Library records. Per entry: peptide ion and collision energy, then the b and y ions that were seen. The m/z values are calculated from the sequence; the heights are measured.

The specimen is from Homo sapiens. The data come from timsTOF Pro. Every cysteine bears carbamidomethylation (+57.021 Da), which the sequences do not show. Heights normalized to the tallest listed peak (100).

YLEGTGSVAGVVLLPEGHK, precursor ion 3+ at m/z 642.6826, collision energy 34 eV
277.155: 41% = b2
463.219: 38% = b4
567.289: 100% = y5
680.373: 37% = y6
708.320: 16% = b7
793.457: 49% = y7
807.388: 36% = b8
892.525: 56% = y8
935.447: 24% = b10
1119.652: 47% = y11

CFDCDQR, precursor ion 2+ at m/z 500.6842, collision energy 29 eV
303.178: 75% = y2
418.204: 60% = y3
423.133: 35% = b3
578.235: 100% = y4
693.262: 42% = y5
840.331: 31% = y6

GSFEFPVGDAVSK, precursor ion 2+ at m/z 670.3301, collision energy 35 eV
333.213: 17% = y3
404.250: 21% = y4
421.172: 40% = b4
568.240: 27% = b5
576.299: 41% = y6
665.293: 15% = b6
675.367: 13% = y7
772.420: 100% = y8
821.383: 6% = b8
919.488: 43% = y9
1007.447: 23% = b10
1048.531: 14% = y10
1106.515: 14% = b11

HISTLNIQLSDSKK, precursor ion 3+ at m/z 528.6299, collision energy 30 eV
362.240: 44% = y3
403.224: 47% = y7^2+
439.230: 26% = b4
477.267: 38% = y4
552.314: 100% = b5
564.299: 62% = y5
666.357: 37% = b6
667.370: 25% = y12^2+
677.383: 64% = y6
779.441: 33% = b7
805.441: 52% = y7
907.500: 45% = b8
918.525: 34% = y8
1032.568: 20% = y9

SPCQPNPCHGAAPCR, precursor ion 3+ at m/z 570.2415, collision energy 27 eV
432.202: 58% = y3
473.181: 46% = b4
513.224: 59% = y9^2+
570.234: 15% = b5
618.772: 59% = y11^2+
631.298: 49% = y6
682.801: 54% = y12^2+
684.277: 59% = b6
762.816: 6% = y13^2+
768.357: 100% = y7
1025.440: 34% = y9

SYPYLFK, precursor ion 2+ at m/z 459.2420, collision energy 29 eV
294.181: 100% = y2
348.155: 89% = b3
407.265: 60% = y3
511.219: 77% = b4
570.329: 83% = y4

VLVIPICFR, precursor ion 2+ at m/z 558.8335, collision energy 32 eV
213.160: 43% = b2
312.228: 33% = b3
482.218: 33% = y3
595.302: 40% = y4
692.355: 100% = y5
805.439: 58% = y6
904.507: 61% = y7
1017.591: 9% = y8

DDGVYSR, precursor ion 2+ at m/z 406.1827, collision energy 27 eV
262.151: 85% = y2
288.083: 81% = b3
425.214: 64% = y3
524.283: 29% = y4
581.304: 100% = y5
696.331: 47% = y6

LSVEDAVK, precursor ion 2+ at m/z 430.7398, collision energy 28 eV
201.123: 50% = b2
246.181: 52% = y2
317.218: 52% = y3
432.245: 52% = y4
561.288: 54% = y5
660.356: 100% = y6
747.388: 64% = y7

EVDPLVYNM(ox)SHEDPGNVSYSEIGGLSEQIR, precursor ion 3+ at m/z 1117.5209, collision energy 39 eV
441.198: 87% = b4
545.304: 67% = y4
554.282: 70% = b5
632.336: 75% = y5
653.350: 56% = b6
676.346: 86% = y12^2+
719.862: 82% = y13^2+
745.420: 48% = y6
802.442: 36% = y7
859.463: 95% = y8
903.455: 60% = y17^2+
907.388: 90% = b16^2+
972.547: 60% = y9
1000.439: 81% = b18^2+
1077.492: 62% = b9
1081.970: 73% = b19^2+
1137.535: 100% = y21^2+
1188.622: 54% = y11
1246.550: 81% = b22^2+
1349.606: 69% = y24^2+
1351.685: 47% = y12
1403.629: 60% = b26^2+
1545.653: 53% = b13
1588.722: 86% = b29^2+
1651.829: 81% = y15

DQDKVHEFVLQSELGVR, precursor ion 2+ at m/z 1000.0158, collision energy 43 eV
331.209: 61% = y3
487.215: 66% = b4
586.283: 52% = b5
660.367: 48% = y6
723.342: 44% = b6
788.426: 48% = y7
852.385: 84% = b7
901.510: 67% = y8
999.453: 100% = b8
1000.579: 26% = y9
1147.647: 17% = y10
1413.749: 48% = y12